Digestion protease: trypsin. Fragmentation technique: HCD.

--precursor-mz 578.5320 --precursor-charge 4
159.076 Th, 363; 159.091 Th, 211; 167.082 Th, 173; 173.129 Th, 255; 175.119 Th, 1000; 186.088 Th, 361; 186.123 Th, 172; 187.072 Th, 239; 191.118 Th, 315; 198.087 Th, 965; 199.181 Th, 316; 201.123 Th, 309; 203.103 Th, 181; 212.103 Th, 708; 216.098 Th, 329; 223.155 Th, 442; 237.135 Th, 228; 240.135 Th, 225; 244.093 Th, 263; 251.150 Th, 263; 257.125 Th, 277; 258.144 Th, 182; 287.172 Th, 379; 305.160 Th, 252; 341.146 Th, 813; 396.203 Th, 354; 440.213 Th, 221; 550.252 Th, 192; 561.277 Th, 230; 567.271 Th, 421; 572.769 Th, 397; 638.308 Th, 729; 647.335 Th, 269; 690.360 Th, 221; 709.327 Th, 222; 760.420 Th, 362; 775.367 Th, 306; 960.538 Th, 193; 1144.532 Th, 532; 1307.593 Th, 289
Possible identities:
1. ASGVPNEVHIYPGNTHAFMNR (0.90)
Cleavages seen: 8 of 20
Observed mass: 2310.099 Da
Ions assigned:
m/z 159.08: b2
m/z 175.12: y1
m/z 198.09: b3-H2O
m/z 216.10: b3
m/z 341.15: internal-PNE
m/z 440.21: internal-VPNE
m/z 567.27: y4
m/z 572.77: y10++
m/z 638.31: y5
m/z 690.36: internal-PNEVHI
m/z 775.37: y6
m/z 1144.53: y10
m/z 1307.59: y11